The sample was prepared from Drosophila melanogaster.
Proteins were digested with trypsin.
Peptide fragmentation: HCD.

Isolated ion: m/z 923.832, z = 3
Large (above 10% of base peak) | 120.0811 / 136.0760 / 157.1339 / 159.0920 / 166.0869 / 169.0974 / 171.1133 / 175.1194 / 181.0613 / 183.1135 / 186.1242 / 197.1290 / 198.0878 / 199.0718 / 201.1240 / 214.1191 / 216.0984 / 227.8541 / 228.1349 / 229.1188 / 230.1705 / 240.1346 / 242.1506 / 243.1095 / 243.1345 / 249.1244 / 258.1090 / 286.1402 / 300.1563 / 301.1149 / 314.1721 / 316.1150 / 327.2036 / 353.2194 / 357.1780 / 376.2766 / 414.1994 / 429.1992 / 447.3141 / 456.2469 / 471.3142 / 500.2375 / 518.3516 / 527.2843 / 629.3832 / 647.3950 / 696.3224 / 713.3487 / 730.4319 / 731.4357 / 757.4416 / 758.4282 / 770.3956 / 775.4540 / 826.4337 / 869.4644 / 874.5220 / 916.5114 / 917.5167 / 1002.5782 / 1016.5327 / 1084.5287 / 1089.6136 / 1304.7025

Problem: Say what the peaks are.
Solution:
- 376.2766: y1 +K[+229.1629]
- 447.3141: y2 +A
- 518.3516: y3 +A
- 647.3950: y4 +E
- 775.4540: y5 +Q
- 874.5220: y6 +V
- 1002.5782: y7 +Q
- 1089.6136: y8 +S
- 1304.7025: y10 +SQ
- 214.1191: b2 +NV
- 327.2036: b3 +L
- 456.2469: b4 +E
- 527.2843: b5 +A
- 713.3487: b7 +DA
- 826.4337: b8 +L
- 629.3832: y4-18
- 757.4416: y5-18
- 758.4282: y5-17
- 696.3224: b7-17
- 186.1242: a2
- 171.1133: internal-LG
- 183.1135: internal-IS-18
- 198.0878: internal-SQ-18
- 201.1240: internal-IS
- 216.0984: internal-SQ
- 228.1349: internal-QV
- 229.1188: internal-ID
- 242.1506: internal-LGA
- 243.1345: internal-LE
- 258.1090: internal-QE
- 286.1402: internal-IDG
- 300.1563: internal-DAL
- 314.1721: internal-LEA
- 316.1150: internal-EAD
- 357.1780: internal-VQE
- 429.1992: internal-LEAD
- 230.1705: tag ion

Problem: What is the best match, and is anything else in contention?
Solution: {"NVLEADALLGAIDGISQSQVQEAAK[+229.1629]": "99%"}

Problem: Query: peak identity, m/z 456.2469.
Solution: Peak m/z 456.2469 -> b4: the first 4 residues (NVLE), charge 1+.

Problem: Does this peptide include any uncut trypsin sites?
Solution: No site was missed.

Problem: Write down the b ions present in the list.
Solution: b2, b3, b4, b5, b7 and b8.

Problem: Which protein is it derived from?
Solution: AT02348p (UQCR-C2, Q9VV75), residues 391 to 415.